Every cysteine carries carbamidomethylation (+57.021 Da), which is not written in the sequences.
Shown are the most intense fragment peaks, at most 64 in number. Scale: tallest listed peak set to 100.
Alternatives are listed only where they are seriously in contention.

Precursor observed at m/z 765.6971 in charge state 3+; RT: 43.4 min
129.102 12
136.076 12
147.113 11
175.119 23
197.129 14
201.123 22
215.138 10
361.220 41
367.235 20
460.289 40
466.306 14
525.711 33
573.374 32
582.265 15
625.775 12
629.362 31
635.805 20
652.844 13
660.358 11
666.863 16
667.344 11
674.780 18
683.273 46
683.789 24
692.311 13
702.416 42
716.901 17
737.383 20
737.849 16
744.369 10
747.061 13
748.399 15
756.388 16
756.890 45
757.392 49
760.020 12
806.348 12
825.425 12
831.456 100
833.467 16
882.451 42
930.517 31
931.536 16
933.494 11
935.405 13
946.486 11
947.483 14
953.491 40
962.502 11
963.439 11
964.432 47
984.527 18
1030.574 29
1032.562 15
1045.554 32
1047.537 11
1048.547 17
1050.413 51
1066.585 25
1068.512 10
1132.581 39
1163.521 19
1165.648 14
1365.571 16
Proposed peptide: QRYDENEDLSDVEEIVSVR
Estimated confidence: high, 99%
Modified residues: none; Elemental formula: C95H151N27O39; Precursor error: +1.4 ppm; Explained intensity: 43%; Cleavages seen: 12 of 18; Order taken from the database: Q1-E5, E7-D8, S17-V18
Identified fragments:
* 136.076 = imm. Y
* 175.119 = y1
* 201.123 = internal-LS
* 361.220 = y3
* 460.289 = y4
* 525.711 = b8 2+
* 573.374 = y5
* 625.775 = b10 2+
* 674.780 = b11-NH3 2+
* 683.273 = b11 2+
* 692.311 = b5
* 702.416 = y6
* 760.020 = parent-NH3 3+
* 806.348 = b6
* 831.456 = y7
* 930.517 = y8
* 1045.554 = y9
* 1050.413 = b8
* 1132.581 = y10
* 1365.571 = b11

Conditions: Sample conditions: run type: standard. Fragment ions were generated by HCD. No biological sample was used; the peptides were synthesised.